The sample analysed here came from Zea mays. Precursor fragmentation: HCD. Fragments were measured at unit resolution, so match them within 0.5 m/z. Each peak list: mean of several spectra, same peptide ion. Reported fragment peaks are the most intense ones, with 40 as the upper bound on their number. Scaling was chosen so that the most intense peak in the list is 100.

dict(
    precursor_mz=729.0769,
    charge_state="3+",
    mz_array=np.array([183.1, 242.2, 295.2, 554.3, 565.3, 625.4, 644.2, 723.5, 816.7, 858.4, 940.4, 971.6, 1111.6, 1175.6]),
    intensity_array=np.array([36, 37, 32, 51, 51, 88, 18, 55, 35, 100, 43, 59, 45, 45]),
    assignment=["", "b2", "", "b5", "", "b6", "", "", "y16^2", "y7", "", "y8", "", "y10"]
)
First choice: KLVNVAVSGAAGM[+15.9949]ISNHLLFK
Chance of being right: 0.90
PTMs: oxidation on M13; Calculated monoisotopic mass: 2184.2089 Da; Bonds covered: 6 of 20; Organism: Zea mays; Stretches of unproven order: K1-L2, V3-V5, V7-A11, G12-M13, S15-K21